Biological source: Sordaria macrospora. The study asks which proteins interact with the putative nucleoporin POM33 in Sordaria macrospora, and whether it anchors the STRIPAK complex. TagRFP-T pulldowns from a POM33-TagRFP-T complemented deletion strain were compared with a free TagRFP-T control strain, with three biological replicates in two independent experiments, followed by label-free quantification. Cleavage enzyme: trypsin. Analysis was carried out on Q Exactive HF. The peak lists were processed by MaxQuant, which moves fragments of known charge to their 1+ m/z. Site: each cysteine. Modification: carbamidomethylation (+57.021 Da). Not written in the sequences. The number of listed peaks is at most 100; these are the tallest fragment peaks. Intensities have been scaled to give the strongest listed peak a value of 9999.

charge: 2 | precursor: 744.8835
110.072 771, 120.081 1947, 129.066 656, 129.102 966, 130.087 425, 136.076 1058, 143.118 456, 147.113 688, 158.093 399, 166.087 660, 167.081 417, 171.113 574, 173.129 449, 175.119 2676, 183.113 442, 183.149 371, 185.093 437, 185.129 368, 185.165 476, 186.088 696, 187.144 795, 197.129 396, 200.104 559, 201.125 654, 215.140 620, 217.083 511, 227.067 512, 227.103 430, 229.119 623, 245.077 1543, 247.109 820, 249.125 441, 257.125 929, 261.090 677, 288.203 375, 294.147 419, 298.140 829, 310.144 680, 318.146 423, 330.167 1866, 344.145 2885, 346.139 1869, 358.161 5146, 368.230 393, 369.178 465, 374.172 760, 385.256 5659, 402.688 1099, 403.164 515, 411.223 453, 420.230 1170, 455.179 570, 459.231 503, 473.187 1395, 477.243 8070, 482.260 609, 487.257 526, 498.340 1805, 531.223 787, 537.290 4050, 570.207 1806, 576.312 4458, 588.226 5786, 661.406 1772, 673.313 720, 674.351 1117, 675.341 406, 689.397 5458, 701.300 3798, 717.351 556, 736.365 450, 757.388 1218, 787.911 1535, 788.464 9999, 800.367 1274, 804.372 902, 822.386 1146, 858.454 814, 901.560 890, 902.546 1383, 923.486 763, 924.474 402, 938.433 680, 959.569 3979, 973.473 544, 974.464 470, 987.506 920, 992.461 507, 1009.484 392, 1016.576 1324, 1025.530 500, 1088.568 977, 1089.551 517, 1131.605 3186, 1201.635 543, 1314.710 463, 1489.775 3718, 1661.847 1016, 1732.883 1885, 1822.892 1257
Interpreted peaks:
* 175.119 = y1
* 477.243 = y5
* 576.312 = y6
* 689.397 = y7
* 788.464 = y8
* 1016.576 = y10
* 1131.605 = y11
* 245.077 = b2
* 358.161 = b3
* 473.187 = b4
* 701.300 = b6
* 800.367 = b7
* 158.093 = y1-NH3
* 459.231 = y5-H2O
* 227.067 = b2-H2O
* 455.179 = b4-H2O
* 570.207 = b5-H2O
* 217.083 = a2
* 330.167 = a3
* 736.365 = p-NH3++
* 201.125 = ID-CO internal
* 229.119 = ID internal
* 344.145 = IDD internal
Peptide call: (+27.99)-SEIDDIVLVGGSTR (confidence 85%)
Modified residues: formylation on the N-terminus
Error: +3.8 ppm
Share of listed intensity explained: 43%
Cleavages seen: 8 of 13
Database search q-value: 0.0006